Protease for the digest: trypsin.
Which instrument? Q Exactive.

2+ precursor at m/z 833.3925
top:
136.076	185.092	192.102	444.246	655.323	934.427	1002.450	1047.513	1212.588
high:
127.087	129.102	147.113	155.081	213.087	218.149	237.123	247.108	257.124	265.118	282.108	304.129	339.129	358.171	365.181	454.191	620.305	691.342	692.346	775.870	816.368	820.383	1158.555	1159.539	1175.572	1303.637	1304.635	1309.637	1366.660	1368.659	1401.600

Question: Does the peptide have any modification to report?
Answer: No.

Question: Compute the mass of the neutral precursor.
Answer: 1664.770 Da, found by subtracting 1.00728 from the m/z and multiplying the difference by 2.

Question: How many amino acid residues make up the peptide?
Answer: A total of 15 residues.

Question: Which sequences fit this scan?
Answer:
* DPSGPPLWEENPEAK, 99%

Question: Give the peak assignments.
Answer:
655.323,y11 2+
1212.588,y10
1002.450,y8
444.246,y4
185.092,a2
218.149,y2
1309.637,y11
282.108,b3-H2O
775.870,y14 2+
213.087,b2
1366.660,y12
147.113,y1
129.102,y1-H2O
816.368,y7
339.129,b4-H2O
454.191,b5
127.087,internal GP-CO
155.081,internal GP

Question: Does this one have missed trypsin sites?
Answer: Zero.

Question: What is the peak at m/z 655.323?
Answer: The annotation at m/z 655.323 is y11 2+, which stands for the last 11 residues (PPLWEENPEAK), charge 2+.

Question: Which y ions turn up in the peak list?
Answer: y1, y2, y4, y7, y8, y10, y11, y12 and y14.

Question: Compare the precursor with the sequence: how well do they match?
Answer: By calculation the m/z is 833.3914, which means an error of +1.3 ppm.